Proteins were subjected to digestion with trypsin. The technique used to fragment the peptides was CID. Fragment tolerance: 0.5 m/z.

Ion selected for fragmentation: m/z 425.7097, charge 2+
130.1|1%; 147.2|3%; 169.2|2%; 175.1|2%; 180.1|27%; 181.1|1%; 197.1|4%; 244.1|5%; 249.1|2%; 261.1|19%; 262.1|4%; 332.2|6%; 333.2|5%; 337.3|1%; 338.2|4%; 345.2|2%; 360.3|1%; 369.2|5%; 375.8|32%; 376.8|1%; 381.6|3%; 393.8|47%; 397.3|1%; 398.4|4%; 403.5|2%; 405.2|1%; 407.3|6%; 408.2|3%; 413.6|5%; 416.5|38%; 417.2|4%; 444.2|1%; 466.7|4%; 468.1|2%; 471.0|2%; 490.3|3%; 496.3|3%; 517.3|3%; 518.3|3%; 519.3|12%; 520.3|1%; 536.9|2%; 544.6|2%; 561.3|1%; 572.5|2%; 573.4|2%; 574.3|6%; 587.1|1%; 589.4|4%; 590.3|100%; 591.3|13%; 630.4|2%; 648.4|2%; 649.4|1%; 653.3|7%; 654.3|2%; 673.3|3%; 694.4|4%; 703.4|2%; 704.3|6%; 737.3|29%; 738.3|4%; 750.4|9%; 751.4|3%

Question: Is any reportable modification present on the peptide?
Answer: Yes. To be listed: oxidation on M2.

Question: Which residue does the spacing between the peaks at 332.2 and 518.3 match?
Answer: Difference 186.1, in line with tryptophan (W) (residue mass 186.1).

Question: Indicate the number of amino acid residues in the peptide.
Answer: Its length is 7 residues.

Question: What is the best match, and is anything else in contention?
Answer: {"IM(+15.99)AWADK": 0.99}

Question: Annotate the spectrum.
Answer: 147.2 [y1], 333.2 [y3], 519.3 [y4], 590.3 [y5], 737.3 [y6], 369.2 [y6 2+], 261.1 [b2], 332.2 [b3], 518.3 [b4], 589.4 [b5], 704.3 [b6], 490.3 [a4], 416.5 [precursor-H2O 2+], 520.3 [y4 isotope], 591.3 [y5 isotope], 738.3 [y6 isotope]